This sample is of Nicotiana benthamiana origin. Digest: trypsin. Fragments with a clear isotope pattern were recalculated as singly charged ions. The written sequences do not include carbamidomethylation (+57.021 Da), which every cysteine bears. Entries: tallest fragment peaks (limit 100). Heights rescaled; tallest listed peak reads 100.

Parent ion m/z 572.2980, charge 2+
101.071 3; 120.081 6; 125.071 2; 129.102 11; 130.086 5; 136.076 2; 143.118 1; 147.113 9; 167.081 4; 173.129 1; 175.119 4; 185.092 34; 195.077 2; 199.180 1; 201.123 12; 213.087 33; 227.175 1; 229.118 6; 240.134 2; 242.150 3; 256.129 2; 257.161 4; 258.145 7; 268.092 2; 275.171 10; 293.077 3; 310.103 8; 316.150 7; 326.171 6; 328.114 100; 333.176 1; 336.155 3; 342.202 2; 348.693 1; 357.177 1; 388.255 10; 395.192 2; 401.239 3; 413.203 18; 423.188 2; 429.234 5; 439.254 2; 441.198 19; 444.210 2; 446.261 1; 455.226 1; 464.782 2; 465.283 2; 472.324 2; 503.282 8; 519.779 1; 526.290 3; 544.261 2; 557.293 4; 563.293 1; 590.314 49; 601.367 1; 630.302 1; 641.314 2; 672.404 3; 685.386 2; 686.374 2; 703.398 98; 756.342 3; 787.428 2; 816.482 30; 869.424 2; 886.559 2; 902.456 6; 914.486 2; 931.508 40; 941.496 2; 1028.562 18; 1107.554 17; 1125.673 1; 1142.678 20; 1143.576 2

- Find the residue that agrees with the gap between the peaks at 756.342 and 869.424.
  The match is leucine or isoleucine (L/I): gap 113.082, residue mass 113.084.

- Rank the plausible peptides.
  DPDILSDLQK
Certainty: 99%

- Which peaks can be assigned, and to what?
  147.113 y1 +K | 275.171 y2 +Q | 388.255 y3 +L | 503.282 y4 +D | 590.314 y5 +S | 703.398 y6 +L | 816.482 y7 +I | 931.508 y8 +D | 1028.562 y9 +P | 213.087 b2 +DP | 328.114 b3 +D | 441.198 b4 +I | 641.314 b6 +LS | 756.342 b7 +D | 869.424 b8 +L | 129.102 y1-H2O | 130.086 y1-NH3 | 257.161 y2-H2O | 258.145 y2-NH3 | 685.386 y6-H2O | 686.374 y6-NH3 | 914.486 y8-NH3 | 195.077 b2-H2O | 310.103 b3-H2O | 423.188 b4-H2O | 185.092 a2 | 413.203 a4 | 563.293 precursor-H2O²⁺ | 173.129 internal LS-CO | 199.180 internal IL-CO | 201.123 internal LS | 227.175 internal IL | 229.118 internal DI | 242.150 internal LQ | 316.150 internal LSD | 326.171 internal PDI | 342.202 internal DIL | 357.177 internal DLQ | 429.234 internal DILS | 439.254 internal PDIL | 444.210 internal SDLQ | 526.290 internal PDILS | 101.071 imm(Q)

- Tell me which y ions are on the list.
  y1, y2, y3, y4, y5, y6, y7, y8 and y9.